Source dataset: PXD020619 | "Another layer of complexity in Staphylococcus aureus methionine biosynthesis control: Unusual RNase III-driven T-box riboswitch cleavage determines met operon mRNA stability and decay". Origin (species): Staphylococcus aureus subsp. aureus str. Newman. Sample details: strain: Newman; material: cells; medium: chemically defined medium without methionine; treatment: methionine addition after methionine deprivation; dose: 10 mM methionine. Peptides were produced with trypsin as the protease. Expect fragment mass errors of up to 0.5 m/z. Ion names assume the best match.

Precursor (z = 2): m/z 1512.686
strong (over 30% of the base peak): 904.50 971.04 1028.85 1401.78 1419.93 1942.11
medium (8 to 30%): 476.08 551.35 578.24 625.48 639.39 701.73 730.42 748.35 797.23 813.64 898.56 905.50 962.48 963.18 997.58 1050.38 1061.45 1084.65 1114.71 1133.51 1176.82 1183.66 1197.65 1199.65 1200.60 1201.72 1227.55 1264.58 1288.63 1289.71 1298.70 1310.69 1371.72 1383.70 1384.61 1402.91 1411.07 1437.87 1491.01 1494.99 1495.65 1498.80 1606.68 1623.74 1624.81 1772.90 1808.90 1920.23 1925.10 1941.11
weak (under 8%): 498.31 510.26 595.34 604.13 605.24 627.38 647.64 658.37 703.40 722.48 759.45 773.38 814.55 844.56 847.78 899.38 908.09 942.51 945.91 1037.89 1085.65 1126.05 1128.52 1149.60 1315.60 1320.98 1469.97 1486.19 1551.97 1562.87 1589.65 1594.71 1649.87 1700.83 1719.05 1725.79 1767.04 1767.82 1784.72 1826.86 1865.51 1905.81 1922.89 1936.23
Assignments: y4 at 605.24 | y7 +LGE at 904.50 | y11 at 1288.63 | y12 +L at 1401.78 | y15 +YFD at 1826.86 | y16^2 +G at 942.51 | y17 +G at 1941.11 | y17^2 at 971.04 | y18^2 +D at 1028.85 | y25^2 at 1419.93 | b5 at 498.31 | b6 +E at 627.38 | b10 at 1084.65 | b15 at 1623.74 | y6-H2O at 773.38 | y10-NH3 at 1200.60 | y12-H2O at 1383.70 | y13-H2O at 1498.80 | y15-H2O at 1808.90 | y17-H2O at 1922.89 | b7-H2O at 722.48 | b15-NH3 at 1606.68 | y10-H2O or y21^2 at 1199.65 | y7+i at 905.50 | b10+i at 1085.65 | y10-NH3+i at 1201.72 | y11+i at 1289.71 | y12-H2O+i at 1384.61 | y12+i at 1402.91 | y17+i at 1942.11
Peptide matches: {"GEPTLELNDDGGYFDLAPTDLGENC(cam)RR": 0.99}
Molecular formula: C127H194N36O48S | Theoretical neutral mass: 3023.3567 Da | Intensity explained: 51% | Bond coverage: 11 of 26 | Observed mass: 3023.357 Da